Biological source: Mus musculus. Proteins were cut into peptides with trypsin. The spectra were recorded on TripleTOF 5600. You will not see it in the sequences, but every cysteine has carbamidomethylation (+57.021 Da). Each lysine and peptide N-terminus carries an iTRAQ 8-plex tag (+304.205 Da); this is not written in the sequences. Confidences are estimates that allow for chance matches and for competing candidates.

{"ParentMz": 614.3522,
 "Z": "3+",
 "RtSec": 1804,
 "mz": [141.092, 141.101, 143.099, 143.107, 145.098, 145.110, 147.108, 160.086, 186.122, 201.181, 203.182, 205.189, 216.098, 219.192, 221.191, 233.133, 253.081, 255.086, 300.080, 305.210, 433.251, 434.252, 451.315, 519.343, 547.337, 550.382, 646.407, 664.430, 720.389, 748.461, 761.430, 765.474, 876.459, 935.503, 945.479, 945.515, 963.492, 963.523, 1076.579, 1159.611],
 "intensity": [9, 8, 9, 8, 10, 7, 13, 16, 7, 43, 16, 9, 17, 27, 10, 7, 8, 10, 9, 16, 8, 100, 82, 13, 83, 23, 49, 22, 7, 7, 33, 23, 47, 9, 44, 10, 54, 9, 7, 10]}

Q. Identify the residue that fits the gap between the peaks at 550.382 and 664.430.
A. A residue mass of 114.043, that of asparagine (N), matches the observed gap of 114.048.

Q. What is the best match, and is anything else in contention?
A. ELVDDSITNVK
Confidence: 0.99

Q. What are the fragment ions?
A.
| m/z | ion |
|---|---|
| 216.10 | internal-TN |
| 305.21 | intact tag |
| 434.25 | b1 |
| 451.32 | y1 |
| 519.34 | a2 |
| 547.34 | b2 |
| 550.38 | y2 |
| 646.41 | b3 |
| 664.43 | y3 |
| 748.46 | y4-NH3 |
| 761.43 | b4 |
| 765.47 | y4 |
| 876.46 | b5 |
| 945.48 | b6-H2O |
| 963.49 | b6 |
| 1076.58 | b7 |
| 1159.61 | b8-H2O |

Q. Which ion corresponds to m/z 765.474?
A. For m/z 765.474, the assignment is y4: the last 4 residues (TNVK), charge 1+.